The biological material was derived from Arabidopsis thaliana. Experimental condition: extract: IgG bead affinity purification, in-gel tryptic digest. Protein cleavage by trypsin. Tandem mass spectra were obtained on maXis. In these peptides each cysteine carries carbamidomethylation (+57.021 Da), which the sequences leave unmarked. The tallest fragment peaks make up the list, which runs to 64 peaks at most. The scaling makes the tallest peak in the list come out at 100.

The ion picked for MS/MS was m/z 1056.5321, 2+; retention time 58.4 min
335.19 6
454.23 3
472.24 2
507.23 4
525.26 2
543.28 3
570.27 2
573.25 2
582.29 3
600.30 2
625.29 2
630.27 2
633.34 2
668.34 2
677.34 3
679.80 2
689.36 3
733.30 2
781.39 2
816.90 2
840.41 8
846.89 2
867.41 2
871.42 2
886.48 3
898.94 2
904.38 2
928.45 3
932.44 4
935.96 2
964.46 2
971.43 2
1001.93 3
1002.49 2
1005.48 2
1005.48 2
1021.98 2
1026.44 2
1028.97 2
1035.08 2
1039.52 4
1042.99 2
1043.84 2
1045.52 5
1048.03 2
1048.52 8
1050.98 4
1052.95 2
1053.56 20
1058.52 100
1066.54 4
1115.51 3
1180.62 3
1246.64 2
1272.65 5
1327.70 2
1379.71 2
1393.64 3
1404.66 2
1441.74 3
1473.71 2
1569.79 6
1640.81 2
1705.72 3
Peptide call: AVATEAGANFINISMSSITSK
Chance of being right: 99%
Also possible: n/a
Modifications: none
Calculated monoisotopic mass: 2111.0569 Da
Explained intensity: 23%
Bond coverage: 10 of 20
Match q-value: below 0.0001
Observed mass: 2111.050 Da
Peak annotations:
| m/z | ion |
|---|---|
| 335.19 | y3+ |
| 840.41 | y8+ |
| 1180.62 | y11+ |
| 1327.70 | y12+ |
| 1441.74 | y13+ |
| 1569.79 | y15+ |
| 1640.81 | y16+ |
| 935.96 | y18++ |
| 472.24 | b5+ |
| 543.28 | b6+ |
| 600.30 | b7+ |
| 932.44 | b10+ |
| 1045.52 | b11+ |
| 1272.65 | b13+ |
| 454.23 | b5-H2O+ |
| 525.26 | b6-H2O+ |
| 582.29 | b7-H2O+ |
| 1473.71 | b15-NH3+ |
| 1048.03 | precursor-NH3++ |